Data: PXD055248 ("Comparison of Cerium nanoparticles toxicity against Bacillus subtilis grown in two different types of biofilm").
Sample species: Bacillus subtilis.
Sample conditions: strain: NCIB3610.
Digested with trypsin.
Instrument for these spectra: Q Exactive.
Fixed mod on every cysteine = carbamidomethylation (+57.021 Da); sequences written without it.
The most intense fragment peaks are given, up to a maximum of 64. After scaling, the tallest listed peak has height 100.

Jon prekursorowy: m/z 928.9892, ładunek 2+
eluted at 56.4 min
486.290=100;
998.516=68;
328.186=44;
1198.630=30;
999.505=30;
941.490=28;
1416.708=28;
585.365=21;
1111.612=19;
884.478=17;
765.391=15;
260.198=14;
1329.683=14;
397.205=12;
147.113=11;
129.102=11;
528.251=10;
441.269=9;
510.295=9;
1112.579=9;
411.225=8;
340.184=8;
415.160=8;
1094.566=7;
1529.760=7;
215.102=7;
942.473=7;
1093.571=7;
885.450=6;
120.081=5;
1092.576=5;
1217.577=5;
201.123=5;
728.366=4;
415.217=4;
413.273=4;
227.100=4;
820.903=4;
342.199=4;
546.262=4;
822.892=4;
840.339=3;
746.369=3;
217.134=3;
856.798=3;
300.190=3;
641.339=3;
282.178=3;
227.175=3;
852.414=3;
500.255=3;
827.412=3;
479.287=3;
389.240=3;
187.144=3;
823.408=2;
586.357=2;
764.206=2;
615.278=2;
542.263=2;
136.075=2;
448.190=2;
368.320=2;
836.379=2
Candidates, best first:
#1 VDIISMSLGGPSDVPELK	99%
Theoretical neutral mass: 1855.9601 Da; Mass error: +2.0 ppm; Order not fixed by the main ion series: V1-D2, P11-D13
What each peak is: y1-H2O at 129.10 | y1 at 147.11 | internal IS at 201.12 | b2 at 215.10 | internal II at 227.18 | y2 at 260.20 | a3 at 300.19 | b3 at 328.19 | internal PEL at 340.18 | y3 at 389.24 | a4 at 413.27 | b4 at 441.27 | y4 at 486.29 | b5-H2O at 510.30 | y5 at 585.37 | b6-H2O at 641.34 | b7-H2O at 728.37 | b7 at 746.37 | y15 2+ at 765.39 | y8 at 884.48 | y9 at 941.49 | y10 at 998.52 | y11-H2O at 1093.57 | y11-NH3 at 1094.57 | y11 at 1111.61 | y12 at 1198.63 | y13 at 1329.68 | y14 at 1416.71 | y15 at 1529.76